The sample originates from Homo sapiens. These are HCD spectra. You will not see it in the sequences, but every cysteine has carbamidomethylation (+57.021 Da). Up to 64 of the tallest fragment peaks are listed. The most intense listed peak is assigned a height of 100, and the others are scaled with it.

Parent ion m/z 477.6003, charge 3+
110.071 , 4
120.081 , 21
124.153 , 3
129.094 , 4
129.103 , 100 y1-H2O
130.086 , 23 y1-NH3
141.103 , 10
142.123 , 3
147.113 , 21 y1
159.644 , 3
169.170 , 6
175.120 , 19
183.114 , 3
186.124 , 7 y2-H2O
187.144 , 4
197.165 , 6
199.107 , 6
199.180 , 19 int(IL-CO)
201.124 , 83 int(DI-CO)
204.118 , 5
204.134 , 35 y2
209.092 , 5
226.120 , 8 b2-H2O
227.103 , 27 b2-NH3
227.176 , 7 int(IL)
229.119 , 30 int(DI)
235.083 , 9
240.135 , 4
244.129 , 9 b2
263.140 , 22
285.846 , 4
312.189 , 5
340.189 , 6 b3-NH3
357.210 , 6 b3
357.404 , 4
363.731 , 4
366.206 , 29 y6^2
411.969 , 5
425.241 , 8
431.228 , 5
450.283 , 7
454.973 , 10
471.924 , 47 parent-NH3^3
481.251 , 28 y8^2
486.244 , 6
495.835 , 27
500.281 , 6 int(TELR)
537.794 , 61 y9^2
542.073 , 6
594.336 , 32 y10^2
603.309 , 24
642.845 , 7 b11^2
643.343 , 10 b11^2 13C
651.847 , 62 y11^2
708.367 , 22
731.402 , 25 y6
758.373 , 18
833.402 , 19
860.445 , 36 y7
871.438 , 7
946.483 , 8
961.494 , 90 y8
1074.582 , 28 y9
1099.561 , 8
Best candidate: KDILTELREEGK (99%)
Calculated mass: 1429.7777 Da | Error: +1.0 ppm | Explained intensity: 71% | Bond coverage: 8 of 11 | From protein: E3 ubiquitin-protein ligase TRIM69 (TRIM69, Q86WT6) | Protein's organism: Homo sapiens | Observed mass: 1429.779 Da | Order not shown by the fragments: L7-E10